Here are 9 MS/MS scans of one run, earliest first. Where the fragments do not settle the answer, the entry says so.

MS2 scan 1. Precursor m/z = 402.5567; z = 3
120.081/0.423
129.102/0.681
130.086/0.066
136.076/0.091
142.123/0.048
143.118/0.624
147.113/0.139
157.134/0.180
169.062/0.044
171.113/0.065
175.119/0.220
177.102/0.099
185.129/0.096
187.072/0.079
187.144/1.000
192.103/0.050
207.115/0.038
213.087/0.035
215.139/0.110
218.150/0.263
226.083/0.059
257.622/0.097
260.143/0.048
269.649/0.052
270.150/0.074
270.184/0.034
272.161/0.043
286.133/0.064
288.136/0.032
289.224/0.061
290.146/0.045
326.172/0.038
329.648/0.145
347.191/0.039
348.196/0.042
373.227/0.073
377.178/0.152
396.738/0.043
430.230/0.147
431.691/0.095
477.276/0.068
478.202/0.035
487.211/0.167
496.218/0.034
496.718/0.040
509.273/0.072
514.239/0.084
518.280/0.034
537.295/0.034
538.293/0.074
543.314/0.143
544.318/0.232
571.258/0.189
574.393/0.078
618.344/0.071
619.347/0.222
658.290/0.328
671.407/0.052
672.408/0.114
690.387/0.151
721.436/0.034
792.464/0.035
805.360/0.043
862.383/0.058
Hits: {"GIENAM[Oxidation]SVVK[Methyl]K": "75%"}
Fragment matches: 129.102 [y1-H2O], 130.086 [y1-NH3], 143.118 [a2], 147.113 [y1], 171.113 [b2], 272.161 [a3], 289.224 [y2], 396.738 [y7++], 509.273 [y9-H2O++], 518.280 [y9++], 574.393 [y5], 792.464 [y7]

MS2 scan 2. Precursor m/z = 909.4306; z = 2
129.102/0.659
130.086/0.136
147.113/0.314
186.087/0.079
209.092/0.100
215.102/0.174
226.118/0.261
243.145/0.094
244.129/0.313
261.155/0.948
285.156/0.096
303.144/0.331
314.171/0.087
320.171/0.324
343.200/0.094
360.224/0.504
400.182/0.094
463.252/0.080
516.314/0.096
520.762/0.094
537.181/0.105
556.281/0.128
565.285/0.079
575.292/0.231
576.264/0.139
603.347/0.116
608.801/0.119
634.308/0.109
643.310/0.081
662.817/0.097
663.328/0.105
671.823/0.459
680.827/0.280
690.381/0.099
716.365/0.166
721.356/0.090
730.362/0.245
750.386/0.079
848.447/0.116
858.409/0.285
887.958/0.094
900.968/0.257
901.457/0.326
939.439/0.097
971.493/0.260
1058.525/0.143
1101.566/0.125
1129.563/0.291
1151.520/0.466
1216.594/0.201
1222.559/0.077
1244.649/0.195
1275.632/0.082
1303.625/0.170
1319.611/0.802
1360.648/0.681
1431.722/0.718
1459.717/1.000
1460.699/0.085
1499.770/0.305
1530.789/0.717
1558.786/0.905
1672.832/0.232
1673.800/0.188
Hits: unidentified

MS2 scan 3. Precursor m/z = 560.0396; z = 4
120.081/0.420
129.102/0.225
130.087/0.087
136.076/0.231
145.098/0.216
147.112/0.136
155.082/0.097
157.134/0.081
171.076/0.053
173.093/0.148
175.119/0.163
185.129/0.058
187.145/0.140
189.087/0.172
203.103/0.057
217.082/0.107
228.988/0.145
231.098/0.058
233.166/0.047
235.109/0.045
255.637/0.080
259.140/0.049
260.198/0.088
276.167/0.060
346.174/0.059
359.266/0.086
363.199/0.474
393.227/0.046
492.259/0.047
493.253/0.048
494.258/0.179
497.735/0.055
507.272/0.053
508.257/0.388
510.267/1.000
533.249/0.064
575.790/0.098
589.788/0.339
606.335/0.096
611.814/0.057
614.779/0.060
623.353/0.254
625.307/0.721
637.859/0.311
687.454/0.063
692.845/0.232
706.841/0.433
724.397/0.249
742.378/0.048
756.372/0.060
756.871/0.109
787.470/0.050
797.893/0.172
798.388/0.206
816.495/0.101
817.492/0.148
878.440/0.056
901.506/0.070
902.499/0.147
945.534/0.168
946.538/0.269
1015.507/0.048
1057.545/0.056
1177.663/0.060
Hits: {"ALAHNVGGTGHYAYVTLFSTR via the M+2 peak": "99%"}
Modifications: none
Backbone bonds with an ion: 15 of 20
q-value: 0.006
Fragment matches: 120.081 [imm. F], 136.076 [imm. Y], 157.134 [a2], 171.076 [int. ST-H2O], 175.119 [y1], 185.129 [b2], 189.087 [int. ST], 235.109 [int. YA], 255.637 [y4++], 259.140 [y2-NH3], 276.167 [y2], 346.174 [y3-NH3], 363.199 [y3], 393.227 [b4], 492.259 [y4-H2O], 507.272 [b5], 508.257 [b11++], 510.267 [y4], 589.788 [b12++], 606.335 [b6], 623.353 [y5], 625.307 [b13++], 706.841 [b14++], 724.397 [y6], 756.372 [b15++], 756.871 [b15++ isotope], 797.893 [b16-H2O++], 798.388 [b16-NH3++], 878.440 [b10], 1015.507 [b11]

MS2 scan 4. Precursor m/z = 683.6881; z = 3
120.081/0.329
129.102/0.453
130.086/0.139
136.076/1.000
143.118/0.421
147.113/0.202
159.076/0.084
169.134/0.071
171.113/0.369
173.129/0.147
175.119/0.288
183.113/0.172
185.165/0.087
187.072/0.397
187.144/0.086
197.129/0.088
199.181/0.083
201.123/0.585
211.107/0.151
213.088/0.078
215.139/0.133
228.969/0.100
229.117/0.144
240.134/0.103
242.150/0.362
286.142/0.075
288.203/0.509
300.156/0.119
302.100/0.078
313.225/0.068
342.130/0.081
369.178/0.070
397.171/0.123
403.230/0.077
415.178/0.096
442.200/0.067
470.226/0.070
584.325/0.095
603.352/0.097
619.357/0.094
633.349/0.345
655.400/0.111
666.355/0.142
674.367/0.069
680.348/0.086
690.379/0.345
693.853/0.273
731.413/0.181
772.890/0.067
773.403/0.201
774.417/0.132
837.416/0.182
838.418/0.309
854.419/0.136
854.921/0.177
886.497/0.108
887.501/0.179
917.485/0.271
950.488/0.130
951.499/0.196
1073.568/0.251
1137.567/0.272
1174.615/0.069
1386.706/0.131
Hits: {"AVAVYGTPDEKWGEVVTAR via the M+1 peak": "99%"}
Modifications: none
Backbone bonds with an ion: 9 of 18
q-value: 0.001
Fragment matches: 136.076 [imm. Y], 143.118 [a2], 171.113 [b2], 175.119 [y1], 242.150 [b3], 286.142 [int. GEV], 342.130 [int. PDE], 470.226 [int. PDEK], 693.853 [y12++], 731.413 [y7], 772.890 [y14++], 854.419 [y15++], 854.921 [y15++ isotope], 917.485 [y8], 1174.615 [y10], 1386.706 [y12]

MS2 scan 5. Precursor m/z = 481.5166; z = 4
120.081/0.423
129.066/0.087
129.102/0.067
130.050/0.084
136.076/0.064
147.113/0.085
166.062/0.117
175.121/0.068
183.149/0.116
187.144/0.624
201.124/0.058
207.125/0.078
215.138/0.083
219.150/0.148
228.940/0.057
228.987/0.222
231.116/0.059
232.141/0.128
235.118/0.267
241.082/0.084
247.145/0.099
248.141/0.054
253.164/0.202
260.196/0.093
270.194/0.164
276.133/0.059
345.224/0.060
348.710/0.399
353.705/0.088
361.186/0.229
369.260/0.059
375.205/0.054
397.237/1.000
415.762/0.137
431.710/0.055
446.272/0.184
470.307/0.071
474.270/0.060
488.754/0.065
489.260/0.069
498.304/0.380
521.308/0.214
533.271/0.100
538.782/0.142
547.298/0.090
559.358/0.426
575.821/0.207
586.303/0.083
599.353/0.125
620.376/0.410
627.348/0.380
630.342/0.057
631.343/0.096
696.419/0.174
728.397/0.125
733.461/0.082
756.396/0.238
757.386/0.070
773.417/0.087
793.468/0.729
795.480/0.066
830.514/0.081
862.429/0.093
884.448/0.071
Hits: {"VR[Methyl]VEEEQFVPHLTLGR": "85%"}
Modifications: methylation on R2
Backbone bonds with an ion: 13 of 15
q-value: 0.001
Fragment matches: 120.081 [imm. F], 175.121 [y1], 187.144 [int. LT-CO], 207.125 [int. PH-CO], 215.138 [int. LT], 219.150 [int. FV-CO], 232.141 [y2], 235.118 [int. PH], 247.145 [int. FV], 248.141 [int. QF-CO], 253.164 [b2-NH3], 270.194 [b2], 276.133 [int. QF], 345.224 [y3], 348.710 [y6++], 369.260 [b3], 375.205 [int. QFV], 397.237 [y7++], 446.272 [y4], 470.307 [a4], 498.304 [b4], 559.358 [y5], 575.821 [y10-NH3++], 599.353 [a5], 627.348 [b5], 696.419 [y6], 728.397 [a6], 756.396 [b6], 793.468 [y7], 884.448 [b7]

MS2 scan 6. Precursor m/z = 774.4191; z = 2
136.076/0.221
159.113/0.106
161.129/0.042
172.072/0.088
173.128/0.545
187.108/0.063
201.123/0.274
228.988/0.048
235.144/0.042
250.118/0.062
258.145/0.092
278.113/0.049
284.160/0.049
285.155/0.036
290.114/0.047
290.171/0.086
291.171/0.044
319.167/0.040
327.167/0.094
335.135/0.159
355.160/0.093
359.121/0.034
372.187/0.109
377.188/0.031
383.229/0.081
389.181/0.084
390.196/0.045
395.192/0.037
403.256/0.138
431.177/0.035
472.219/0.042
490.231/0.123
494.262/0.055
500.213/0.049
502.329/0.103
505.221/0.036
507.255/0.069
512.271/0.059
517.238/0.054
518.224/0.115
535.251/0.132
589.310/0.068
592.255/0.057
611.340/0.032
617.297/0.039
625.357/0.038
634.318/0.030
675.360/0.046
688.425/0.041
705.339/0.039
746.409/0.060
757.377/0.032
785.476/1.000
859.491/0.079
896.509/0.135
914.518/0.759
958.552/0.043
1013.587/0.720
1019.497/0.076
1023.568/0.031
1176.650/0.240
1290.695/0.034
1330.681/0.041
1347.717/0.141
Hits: {"SLGNYVEPSVVIEK[Methyl]": "80%", "SLGNYVEPSVVIE[Methyl]K": "10%"}
Fragment matches (best match): 136.076 [imm. Y], 159.113 [int. SV-CO], 161.129 [y1], 172.072 [int. GN], 173.128 [a2], 187.108 [int. SV], 201.123 [b2], 250.118 [int. NY-CO], 258.145 [b3], 278.113 [int. NY], 284.160 [int. PSV], 285.155 [int. LGN], 290.171 [y2], 335.135 [int. GNY], 355.160 [b4-NH3], 372.187 [b4], 383.229 [int. PSVV], 403.256 [y3], 502.329 [y4], 507.255 [a5], 517.238 [b5-H2O], 518.224 [b5-NH3], 535.251 [b5], 617.297 [b6-NH3], 625.357 [int. PSVVIE], 634.318 [b6], 688.425 [y6], 785.476 [y7], 896.509 [y8-H2O], 914.518 [y8], 1013.587 [y9], 1176.650 [y10], 1290.695 [y11], 1330.681 [y12-NH3], 1347.717 [y12]

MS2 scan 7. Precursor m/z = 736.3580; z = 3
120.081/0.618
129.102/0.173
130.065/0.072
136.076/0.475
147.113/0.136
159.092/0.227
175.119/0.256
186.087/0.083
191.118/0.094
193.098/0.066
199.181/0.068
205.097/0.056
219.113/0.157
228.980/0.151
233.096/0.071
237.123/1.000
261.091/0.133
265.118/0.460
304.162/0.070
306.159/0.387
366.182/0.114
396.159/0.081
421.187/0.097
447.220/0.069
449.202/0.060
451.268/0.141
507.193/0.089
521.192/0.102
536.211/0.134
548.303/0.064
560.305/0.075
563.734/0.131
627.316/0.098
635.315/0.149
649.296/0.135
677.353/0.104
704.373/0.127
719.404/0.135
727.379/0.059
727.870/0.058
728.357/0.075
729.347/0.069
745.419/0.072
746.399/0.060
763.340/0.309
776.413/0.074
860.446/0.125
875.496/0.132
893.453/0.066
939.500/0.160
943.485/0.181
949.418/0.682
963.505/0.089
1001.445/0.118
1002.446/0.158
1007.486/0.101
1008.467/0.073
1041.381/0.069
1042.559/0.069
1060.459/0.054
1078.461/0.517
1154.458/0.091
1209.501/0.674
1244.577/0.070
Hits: {"RAWADESANIEWVEGSLGSK via the M+2 peak": "60%"}
Fragment matches: 129.102 [y1-H2O], 147.113 [y1], 159.092 [imm. W], 548.303 [y6], 677.353 [y7], 776.413 [y8], 1001.445 [b9], 1002.446 [b9 isotope]

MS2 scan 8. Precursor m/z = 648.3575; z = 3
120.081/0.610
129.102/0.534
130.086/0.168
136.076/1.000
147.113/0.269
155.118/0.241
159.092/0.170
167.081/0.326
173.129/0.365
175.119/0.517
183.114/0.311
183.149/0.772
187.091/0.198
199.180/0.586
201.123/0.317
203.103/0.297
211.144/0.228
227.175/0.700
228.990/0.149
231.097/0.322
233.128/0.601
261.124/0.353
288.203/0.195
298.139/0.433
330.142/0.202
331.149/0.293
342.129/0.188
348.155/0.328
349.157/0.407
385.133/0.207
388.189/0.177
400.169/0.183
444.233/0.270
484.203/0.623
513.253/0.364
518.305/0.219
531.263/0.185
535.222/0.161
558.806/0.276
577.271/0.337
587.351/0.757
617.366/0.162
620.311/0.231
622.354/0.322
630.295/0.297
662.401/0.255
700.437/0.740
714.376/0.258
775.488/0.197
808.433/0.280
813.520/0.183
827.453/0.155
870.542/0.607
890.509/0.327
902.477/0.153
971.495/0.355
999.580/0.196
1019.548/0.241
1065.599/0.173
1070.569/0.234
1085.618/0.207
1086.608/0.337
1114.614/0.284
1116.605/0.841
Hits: unassigned

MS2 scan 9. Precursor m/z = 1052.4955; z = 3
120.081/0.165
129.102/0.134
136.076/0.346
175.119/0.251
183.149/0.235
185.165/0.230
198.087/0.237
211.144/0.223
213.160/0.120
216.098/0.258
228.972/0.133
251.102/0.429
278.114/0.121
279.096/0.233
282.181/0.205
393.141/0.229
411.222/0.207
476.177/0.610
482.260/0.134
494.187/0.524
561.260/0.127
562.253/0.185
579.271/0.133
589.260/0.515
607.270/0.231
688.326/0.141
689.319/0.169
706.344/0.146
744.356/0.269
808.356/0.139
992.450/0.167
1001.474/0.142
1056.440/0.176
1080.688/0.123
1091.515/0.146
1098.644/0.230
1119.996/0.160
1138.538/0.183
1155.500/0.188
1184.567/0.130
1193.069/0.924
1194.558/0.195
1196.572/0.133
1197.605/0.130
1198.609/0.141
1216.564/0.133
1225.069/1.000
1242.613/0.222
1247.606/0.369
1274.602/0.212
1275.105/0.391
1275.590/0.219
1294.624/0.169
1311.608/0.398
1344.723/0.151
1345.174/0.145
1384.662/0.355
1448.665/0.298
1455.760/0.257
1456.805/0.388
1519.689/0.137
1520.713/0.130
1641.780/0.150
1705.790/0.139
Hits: {"DYNTLVPIAEAFDWGHGVITM[Oxidation]GASMESAR via the M+1 peak": "85%"}
Modifications: oxidation on M21
Backbone bonds with an ion: 11 of 28
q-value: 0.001
Fragment matches: 120.081 [imm. F], 136.076 [imm. Y], 175.119 [y1], 183.149 [int. PI-CO], 185.165 [int. LV-CO], 198.087 [int. NT-H2O], 211.144 [int. PI], 213.160 [int. LV], 216.098 [int. NT], 251.102 [a2], 278.114 [int. YN], 279.096 [b2], 282.181 [int. PIA], 393.141 [b3], 411.222 [int. PIAE], 476.177 [b4-H2O], 482.260 [int. PIAEA], 494.187 [b4], 589.260 [b5-H2O], 607.270 [b5], 688.326 [b6-H2O], 689.319 [b6-NH3], 706.344 [b6], 808.356 [y8], 992.450 [y10-CH4SO], 1056.440 [y10], 1091.515 [b20-H2O++], 1119.996 [y21++], 1193.069 [y23-CH4SO++], 1216.564 [y23-NH3++], 1225.069 [y23++], 1274.602 [y24++], 1275.105 [y24++ isotope], 1519.689 [y15], 1641.780 [y16-CH4SO], 1705.790 [y16]

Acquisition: Experimental condition: organism: Metallosphaera javensis and Candidatus Micrarchaeota ARM-1; material: whole cells; treatment: co-culture with symbiont ARM-1. Digestion enzyme: trypsin. The spectra come from Orbitrap Exploris 480, and fragmentation was by HCD.